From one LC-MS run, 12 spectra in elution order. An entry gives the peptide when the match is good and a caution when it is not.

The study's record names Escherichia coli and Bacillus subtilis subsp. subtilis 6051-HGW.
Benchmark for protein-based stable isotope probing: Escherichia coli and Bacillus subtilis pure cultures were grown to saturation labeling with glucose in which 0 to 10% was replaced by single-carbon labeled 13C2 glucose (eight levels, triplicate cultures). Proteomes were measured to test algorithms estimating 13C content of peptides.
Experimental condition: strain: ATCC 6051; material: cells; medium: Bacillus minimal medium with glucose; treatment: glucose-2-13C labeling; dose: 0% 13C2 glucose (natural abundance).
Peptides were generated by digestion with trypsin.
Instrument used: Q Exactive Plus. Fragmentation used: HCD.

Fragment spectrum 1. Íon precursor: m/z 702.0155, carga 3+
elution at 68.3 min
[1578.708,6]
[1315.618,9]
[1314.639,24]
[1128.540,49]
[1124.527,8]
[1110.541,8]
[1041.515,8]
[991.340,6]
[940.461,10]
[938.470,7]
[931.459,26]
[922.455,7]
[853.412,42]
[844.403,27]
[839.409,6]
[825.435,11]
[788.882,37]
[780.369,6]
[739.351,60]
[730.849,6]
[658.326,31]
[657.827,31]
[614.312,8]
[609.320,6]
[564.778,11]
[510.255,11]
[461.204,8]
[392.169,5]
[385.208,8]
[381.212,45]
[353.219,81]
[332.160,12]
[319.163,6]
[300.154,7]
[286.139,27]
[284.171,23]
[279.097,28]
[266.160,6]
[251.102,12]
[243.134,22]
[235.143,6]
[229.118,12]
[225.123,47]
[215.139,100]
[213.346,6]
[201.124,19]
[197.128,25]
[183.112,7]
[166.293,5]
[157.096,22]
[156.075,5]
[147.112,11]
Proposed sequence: ELGVEVYSVSTDTH[+57.0215]FVHK
Probability: 70%
Other contenders: another sequence or form, probability 30%
Annotation: 215.139 = a2+; 739.351 = y12++; 1128.540 = y9+; 225.123 = b2-H2O+; 381.212 = b4-H2O+; 853.412 = y14++; 788.882 = y13++; 658.326 = y11++ isotope; 657.827 = y11++; 286.139 = int. GVE; 844.403 = y14-H2O++; 931.459 = y16++; 1314.639 = y11+; 284.171 = y2+; 157.096 = int. GV; 243.134 = b2+; 201.124 = int. VE-CO; 229.118 = int. VE; 251.102 = int. YS; 147.112 = y1+; 564.778 = y9++; 510.255 = b5-H2O+; 825.435 = y6+; 940.461 = y7+; 1041.515 = y8+; 614.312 = y10++; 1110.541 = y9-H2O+; 385.208 = int. GVEV; 922.455 = y7-H2O+; 300.154 = b3+; 609.320 = b6-H2O+; 730.849 = y12-NH3++; 266.160 = y2-H2O+; 780.369 = y13-NH3++

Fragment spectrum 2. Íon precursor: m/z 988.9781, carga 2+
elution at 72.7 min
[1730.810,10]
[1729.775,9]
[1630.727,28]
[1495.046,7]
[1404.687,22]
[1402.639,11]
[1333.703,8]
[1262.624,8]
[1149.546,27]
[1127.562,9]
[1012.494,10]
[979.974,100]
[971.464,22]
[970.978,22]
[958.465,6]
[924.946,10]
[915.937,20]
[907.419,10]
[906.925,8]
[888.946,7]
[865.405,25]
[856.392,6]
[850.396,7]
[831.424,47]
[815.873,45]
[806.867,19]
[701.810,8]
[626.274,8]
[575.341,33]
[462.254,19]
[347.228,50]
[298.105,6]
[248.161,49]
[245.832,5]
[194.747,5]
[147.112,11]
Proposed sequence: EADGSIAALHSVNDLDVTK, carrying a sodium ion in place of a proton (+21.982 Da) at an undetermined site
Probability: 90%
Other contenders: none in contention
Annotation: 979.974 = prec-H2O++; 347.228 = y3+; 248.161 = y2+; 831.424 = y16++; 815.873 = b16++; 575.341 = y5+; 1630.727 = b16+; 1149.546 = y10+; 865.405 = b17++; 1404.687 = y13+; 915.937 = b18++; 806.867 = b16-H2O++; 462.254 = y4+; 1402.639 = b14+; 147.112 = y1+; 1012.494 = y9+; 907.419 = b18-NH3++; 1729.775 = b17+; 1262.624 = y11+; 626.274 = b7-H2O+; 906.925 = b18-H2O++; 701.810 = b14++; 888.946 = y17++; 856.392 = b17-H2O++; 298.105 = b3-H2O+

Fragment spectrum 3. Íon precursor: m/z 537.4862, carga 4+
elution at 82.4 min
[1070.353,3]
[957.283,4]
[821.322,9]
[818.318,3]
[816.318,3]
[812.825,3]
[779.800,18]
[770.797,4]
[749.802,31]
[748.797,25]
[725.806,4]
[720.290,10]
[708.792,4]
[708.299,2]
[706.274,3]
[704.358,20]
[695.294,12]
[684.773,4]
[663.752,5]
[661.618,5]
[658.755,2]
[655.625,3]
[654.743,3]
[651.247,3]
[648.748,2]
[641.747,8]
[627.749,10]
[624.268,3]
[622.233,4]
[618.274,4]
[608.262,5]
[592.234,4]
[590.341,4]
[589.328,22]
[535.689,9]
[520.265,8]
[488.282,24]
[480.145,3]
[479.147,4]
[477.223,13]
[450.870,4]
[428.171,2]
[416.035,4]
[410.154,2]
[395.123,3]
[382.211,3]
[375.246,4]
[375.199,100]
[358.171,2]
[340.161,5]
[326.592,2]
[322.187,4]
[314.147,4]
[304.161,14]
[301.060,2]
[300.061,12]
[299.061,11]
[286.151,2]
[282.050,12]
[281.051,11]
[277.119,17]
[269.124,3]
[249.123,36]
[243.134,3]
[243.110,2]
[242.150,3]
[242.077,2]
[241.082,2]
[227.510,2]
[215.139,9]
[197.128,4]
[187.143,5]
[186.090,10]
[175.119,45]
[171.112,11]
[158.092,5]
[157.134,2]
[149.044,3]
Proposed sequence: FEELYDHAAETVDTIAER + a calcium ion in place of two protons (+37.947 Da) (site open)
Probability: 40%
Other contenders: another sequence or form, probability 60%
Annotation: 375.199 = y3+; 175.119 = y1+; 249.123 = a2+; 488.282 = y4+; 589.328 = y5+; 704.358 = y6+; 779.800 = b13++; 277.119 = b2+; 304.161 = y2+; 821.322 = b14-H2O++; 215.139 = int. TI; 187.143 = int. TI-CO; 663.752 = b11-H2O++; 158.092 = y1-NH3+; 622.233 = b10++; 197.128 = int. TI-H2O; 770.797 = b13-H2O++; 624.268 = y16+++; 358.171 = y3-NH3+; 286.151 = y2-H2O+

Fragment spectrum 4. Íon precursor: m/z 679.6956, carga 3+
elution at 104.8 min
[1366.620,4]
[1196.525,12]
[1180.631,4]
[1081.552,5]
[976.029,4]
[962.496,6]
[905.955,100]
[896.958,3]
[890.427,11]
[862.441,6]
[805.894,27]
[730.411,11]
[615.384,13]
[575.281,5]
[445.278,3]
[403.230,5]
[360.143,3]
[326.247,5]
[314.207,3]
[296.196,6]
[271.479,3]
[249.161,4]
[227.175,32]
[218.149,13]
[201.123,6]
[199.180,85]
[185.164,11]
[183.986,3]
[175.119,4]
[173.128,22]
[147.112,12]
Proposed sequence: LISITEEAVSELDGIQVAK with a sodium ion in place of a proton (+21.982 Da) (unlocalised)
Probability: 90%
Other contenders: none in contention
Annotation: 905.955 = y17++; 199.180 = a2+; 227.175 = b2+; 805.894 = y15++; 615.384 = y6+; 218.149 = y2+; 147.112 = y1+; 730.411 = y7+; 296.196 = b3-H2O+; 201.123 = y2-NH3+; 962.496 = y18++; 862.441 = y16++; 1081.552 = y10+; 1180.631 = y11+; 896.958 = y17-H2O++; 314.207 = b3+; 445.278 = y4+

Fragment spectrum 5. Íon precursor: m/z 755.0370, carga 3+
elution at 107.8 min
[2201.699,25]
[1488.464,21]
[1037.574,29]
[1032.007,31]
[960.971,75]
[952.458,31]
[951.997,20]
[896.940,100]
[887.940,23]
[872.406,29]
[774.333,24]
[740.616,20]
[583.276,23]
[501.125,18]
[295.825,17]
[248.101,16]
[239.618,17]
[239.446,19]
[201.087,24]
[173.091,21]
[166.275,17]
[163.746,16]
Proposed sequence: EAAAQAEIIMVLLPDEQQQK and a calcium ion in place of two protons (+37.947 Da), position not fixed by the fragments
Probability: 40%
Other contenders: another sequence or form, probability 60%
Annotation: 896.940 = y15++; 960.971 = y16++; 952.458 = y16-NH3++; 1032.007 = y18++; 872.406 = y7+; 201.087 = b2+; 887.940 = y15-H2O++; 173.091 = a2+

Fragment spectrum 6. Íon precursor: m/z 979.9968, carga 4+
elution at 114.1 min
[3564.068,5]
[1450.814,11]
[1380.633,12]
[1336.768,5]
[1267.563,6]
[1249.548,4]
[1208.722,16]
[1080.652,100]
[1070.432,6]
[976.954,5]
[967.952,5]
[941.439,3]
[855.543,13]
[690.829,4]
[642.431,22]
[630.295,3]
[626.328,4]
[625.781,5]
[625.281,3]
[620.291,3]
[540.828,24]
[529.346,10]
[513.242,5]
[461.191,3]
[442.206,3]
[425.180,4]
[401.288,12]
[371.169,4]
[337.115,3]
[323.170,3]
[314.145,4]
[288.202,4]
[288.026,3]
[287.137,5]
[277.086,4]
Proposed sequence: EM[+15.9949]SEFTK[+57.0215]NNILSQASQAMLAQANQQPQNVLQLLR
Probability: 35%
Other contenders: another sequence or form, probability 65%
Annotation: 1080.652 = y9+; 540.828 = y9++; 642.431 = y5+; 1208.722 = y10+; 855.543 = y7+; 1380.633 = b11+; 401.288 = y3+; 1450.814 = y12+; 529.346 = y4+; 1267.563 = b10+; 1336.768 = y11+; 287.137 = int. SQA; 976.954 = b17++; 967.952 = b17-H2O++; 288.202 = y2+; 314.145 = int. QAN; 690.829 = b11++; 277.086 = b2+; 1249.548 = b10-H2O+; 371.169 = int. NQQ; 442.206 = int. QANQ; 941.439 = b16++; 625.281 = b10-H2O++

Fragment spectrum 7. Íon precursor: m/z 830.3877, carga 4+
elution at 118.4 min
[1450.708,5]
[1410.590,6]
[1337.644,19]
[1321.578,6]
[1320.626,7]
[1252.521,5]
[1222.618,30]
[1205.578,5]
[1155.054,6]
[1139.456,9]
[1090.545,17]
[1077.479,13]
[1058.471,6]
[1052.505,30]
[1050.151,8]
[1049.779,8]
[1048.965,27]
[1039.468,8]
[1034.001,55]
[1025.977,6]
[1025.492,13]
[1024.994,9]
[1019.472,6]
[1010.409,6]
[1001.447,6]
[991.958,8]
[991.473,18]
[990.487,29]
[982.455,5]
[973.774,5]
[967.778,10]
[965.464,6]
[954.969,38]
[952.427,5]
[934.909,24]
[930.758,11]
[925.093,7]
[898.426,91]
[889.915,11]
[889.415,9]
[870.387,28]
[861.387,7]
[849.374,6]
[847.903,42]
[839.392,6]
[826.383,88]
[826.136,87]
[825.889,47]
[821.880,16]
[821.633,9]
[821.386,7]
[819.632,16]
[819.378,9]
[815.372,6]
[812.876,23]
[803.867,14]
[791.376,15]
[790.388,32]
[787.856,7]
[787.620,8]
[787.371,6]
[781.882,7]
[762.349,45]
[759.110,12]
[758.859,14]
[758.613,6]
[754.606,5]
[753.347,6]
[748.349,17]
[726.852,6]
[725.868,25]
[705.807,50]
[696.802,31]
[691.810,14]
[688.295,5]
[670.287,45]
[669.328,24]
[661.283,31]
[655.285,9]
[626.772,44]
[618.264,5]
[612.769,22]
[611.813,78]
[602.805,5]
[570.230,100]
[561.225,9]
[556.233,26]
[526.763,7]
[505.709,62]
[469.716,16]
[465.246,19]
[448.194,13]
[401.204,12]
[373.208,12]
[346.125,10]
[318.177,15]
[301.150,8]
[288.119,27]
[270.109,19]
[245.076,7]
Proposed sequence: no reliable match

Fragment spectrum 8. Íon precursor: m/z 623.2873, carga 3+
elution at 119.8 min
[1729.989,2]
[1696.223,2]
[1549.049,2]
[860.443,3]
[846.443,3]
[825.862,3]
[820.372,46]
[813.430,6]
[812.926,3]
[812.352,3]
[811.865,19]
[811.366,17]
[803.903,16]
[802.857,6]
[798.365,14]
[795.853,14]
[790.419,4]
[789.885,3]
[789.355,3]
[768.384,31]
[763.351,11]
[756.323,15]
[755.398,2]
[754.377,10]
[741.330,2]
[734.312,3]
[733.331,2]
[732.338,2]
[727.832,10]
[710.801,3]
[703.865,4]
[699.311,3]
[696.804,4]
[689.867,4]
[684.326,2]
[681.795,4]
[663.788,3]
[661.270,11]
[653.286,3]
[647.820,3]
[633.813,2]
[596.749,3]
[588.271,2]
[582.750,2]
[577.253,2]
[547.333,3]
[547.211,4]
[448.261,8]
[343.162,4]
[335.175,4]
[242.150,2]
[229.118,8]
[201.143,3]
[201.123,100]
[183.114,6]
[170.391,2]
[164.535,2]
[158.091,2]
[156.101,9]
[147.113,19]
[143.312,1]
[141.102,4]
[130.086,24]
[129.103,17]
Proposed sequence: DINASITFYEEVLGMK with a calcium ion in place of two protons (+37.947 Da) (unlocalised)
Probability: 90%
Other contenders: none in contention
Annotation: 201.123 = a2+; 820.372 = y14++; 130.086 = y1-NH3+; 147.113 = y1+; 811.865 = y14-NH3++; 811.366 = y14-H2O++; 129.103 = y1-H2O+; 763.351 = y13++; 727.832 = y12++; 229.118 = b2+; 448.261 = y4+; 343.162 = b3+; 335.175 = y3+; 547.333 = y5+; 684.326 = y11++; 577.253 = y9++

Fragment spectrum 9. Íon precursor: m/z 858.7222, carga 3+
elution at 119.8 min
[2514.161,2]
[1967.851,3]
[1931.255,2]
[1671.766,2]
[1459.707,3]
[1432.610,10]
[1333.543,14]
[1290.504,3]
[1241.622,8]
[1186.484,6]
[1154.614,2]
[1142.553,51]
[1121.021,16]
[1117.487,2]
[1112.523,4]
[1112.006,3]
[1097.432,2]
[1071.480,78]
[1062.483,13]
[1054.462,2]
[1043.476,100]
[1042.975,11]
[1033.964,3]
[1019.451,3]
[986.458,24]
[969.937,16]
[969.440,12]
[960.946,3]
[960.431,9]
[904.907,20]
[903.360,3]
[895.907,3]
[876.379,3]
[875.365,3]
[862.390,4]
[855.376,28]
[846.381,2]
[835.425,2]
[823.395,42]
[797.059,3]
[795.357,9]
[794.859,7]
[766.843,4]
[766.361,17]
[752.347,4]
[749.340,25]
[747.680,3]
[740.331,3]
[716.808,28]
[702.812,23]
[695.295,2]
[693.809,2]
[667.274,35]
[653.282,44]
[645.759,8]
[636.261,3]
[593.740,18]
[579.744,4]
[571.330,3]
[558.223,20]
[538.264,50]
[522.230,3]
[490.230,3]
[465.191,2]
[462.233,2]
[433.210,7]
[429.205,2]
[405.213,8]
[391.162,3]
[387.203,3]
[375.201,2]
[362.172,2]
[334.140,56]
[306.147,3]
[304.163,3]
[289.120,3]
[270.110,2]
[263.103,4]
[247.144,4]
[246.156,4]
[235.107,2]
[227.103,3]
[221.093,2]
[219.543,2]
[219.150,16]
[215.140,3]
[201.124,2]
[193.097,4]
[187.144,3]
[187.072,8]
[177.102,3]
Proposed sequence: ADFVGFEVPDAFVVGYGLDYAER plus a calcium ion in place of two protons (+37.947 Da), site not determined
Probability: 90%
Other contenders: none in contention
Annotation: 1043.476 = y9+; 1071.480 = y19++; 334.140 = b3+; 1142.553 = y10+; 538.264 = y4+; 653.282 = y5+; 823.395 = y7+; 667.274 = int. PD[+37.9469]AFVV; 855.376 = y15++; 749.340 = y6-NH3+; 986.458 = y8+; 904.907 = y16++; 766.361 = y6+; 1121.021 = y20++; 219.150 = int. FV-CO; 969.937 = y17++ isotope; 1333.543 = b12+; 1062.483 = y19-H2O++; 969.440 = y17++; 1042.975 = y18++; 1432.610 = b13+; 960.431 = y17-H2O++; 405.213 = a4+; 1241.622 = y11+; 187.072 = b2+; 433.210 = b4+; 1186.484 = b11+; 263.103 = int. DF; 247.144 = int. FV; 193.097 = int. GY-CO; 895.907 = y16-H2O++; 747.680 = y20+++; 636.261 = y5-NH3+; 304.163 = y2+; 490.230 = b5+; 1459.707 = y13+; 306.147 = a3+; 1033.964 = y18-H2O++; 1112.006 = y20-H2O++; 375.201 = y3+; 235.107 = int. YA; 1097.432 = b10-H2O+; 221.093 = int. GY; 462.233 = a5+; 846.381 = y15-H2O++; 362.172 = int. DFV

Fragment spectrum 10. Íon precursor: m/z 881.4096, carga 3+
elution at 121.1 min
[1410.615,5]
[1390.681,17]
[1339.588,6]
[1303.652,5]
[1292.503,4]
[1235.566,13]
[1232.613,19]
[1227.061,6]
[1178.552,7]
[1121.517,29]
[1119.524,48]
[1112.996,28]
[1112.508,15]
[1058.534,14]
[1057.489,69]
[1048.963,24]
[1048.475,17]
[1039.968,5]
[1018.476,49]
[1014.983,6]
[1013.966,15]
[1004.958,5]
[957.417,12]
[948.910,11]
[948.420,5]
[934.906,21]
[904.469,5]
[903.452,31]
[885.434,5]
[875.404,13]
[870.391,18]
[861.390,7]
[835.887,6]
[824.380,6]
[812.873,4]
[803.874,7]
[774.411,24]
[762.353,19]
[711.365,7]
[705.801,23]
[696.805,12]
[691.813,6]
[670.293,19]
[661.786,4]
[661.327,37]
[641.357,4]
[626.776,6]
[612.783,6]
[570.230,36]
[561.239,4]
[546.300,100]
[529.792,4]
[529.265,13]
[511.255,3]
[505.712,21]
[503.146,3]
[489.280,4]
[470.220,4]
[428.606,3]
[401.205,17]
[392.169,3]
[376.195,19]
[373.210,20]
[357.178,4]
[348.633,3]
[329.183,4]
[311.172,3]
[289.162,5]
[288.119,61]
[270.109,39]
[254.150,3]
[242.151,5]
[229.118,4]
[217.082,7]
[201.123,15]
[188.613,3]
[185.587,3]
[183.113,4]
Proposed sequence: ATDLQSIQDEISALTDEIDGISNR, carrying a calcium ion in place of two protons (+37.947 Da) at an undetermined site
Probability: 90%
Other contenders: none in contention
Annotation: 546.300 = y5+; 1057.489 = y19++; 288.119 = b3+; 1018.476 = y9+; 1119.524 = y10+; 270.109 = b3-H2O+; 661.327 = y6+; 903.452 = y8+; 1121.517 = y20++; 1112.996 = y20-NH3++; 1048.963 = y19-NH3++; 774.411 = y7+; 373.210 = a4+; 1232.613 = y11+; 376.195 = y3+; 401.205 = b4+; 1048.475 = y19-H2O++; 1390.681 = y13+; 1013.966 = y18++; 201.123 = int. SI; 1112.508 = y20-H2O++; 529.265 = b5+; 875.404 = prec-H2O+++; 1235.566 = y22++; 957.417 = y17++; 948.910 = y17-NH3++; 217.082 = int. TD; 711.365 = b7-H2O+; 1339.588 = b12+; 1227.061 = y22-NH3++; 835.887 = y15++; 289.162 = y2+; 885.434 = y8-H2O+; 1410.615 = b13+; 1004.958 = y18-H2O++; 242.151 = int. LQ; 1303.652 = y12+; 948.420 = y17-H2O++; 357.178 = int. DLQ; 329.183 = int. LQS; 183.113 = int. SI-H2O; 229.118 = int. DL; 489.280 = y4+; 511.255 = b5-H2O+; 311.172 = int. LQS-H2O

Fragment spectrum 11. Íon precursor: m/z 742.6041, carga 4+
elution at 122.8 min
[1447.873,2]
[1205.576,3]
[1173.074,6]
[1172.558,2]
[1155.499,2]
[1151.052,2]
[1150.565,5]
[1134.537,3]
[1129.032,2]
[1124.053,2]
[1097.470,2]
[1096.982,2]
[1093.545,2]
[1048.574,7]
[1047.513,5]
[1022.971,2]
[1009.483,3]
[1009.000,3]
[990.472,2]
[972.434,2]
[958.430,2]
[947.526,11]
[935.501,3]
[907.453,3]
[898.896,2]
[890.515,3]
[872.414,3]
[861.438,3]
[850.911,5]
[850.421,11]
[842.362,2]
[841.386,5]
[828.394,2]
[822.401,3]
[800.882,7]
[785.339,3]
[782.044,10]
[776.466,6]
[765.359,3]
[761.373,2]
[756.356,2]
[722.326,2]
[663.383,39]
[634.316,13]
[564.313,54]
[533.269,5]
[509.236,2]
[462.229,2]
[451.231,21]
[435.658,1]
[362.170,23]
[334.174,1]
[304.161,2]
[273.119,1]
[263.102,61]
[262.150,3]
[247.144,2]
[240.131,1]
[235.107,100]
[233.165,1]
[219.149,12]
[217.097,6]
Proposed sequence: DFVFDPTEGFLVASNEETGNLVLFER and a sodium ion in place of a proton (+21.982 Da), position not fixed by the fragments
Probability: 90%
Other contenders: none in contention
Annotation: 235.107 = a2+; 263.102 = b2+; 564.313 = y4+; 663.383 = y5+; 362.170 = b3+; 451.231 = y3+; 219.149 = int. FV-CO; 947.526 = y8+; 850.421 = y15++; 800.882 = y14++; 1048.574 = y9+; 776.466 = y6+; 890.515 = y7+; 765.359 = y13++; 1009.000 = y18++; 1172.558 = y21++; 304.161 = y2+; 247.144 = int. FV; 756.356 = y13-H2O++; 1155.499 = b10+; 1124.053 = y20++; 509.236 = b4+; 334.174 = a3+; 273.119 = int. ASN

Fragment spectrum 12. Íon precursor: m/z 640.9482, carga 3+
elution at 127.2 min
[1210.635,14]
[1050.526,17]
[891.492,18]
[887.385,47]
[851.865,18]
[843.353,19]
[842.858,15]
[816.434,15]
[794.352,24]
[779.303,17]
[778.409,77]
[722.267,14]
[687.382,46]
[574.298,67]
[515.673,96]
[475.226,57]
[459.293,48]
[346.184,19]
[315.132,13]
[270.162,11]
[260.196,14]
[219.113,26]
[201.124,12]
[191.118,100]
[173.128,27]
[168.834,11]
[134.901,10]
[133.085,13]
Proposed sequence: FADNAADTADIGFDAQLK plus a calcium ion in place of two protons (+37.947 Da), site not determined
Probability: 40%
Other contenders: another sequence or form, probability 60%
Annotation: 191.118 = a2+; 778.409 = y7+; 459.293 = y4+; 887.385 = y17++; 219.113 = b2+; 794.352 = y15++; 843.353 = y16-NH3++; 851.865 = y16++; 891.492 = y8+; 842.858 = y16-H2O++; 260.196 = y2+; 315.132 = int. DAQ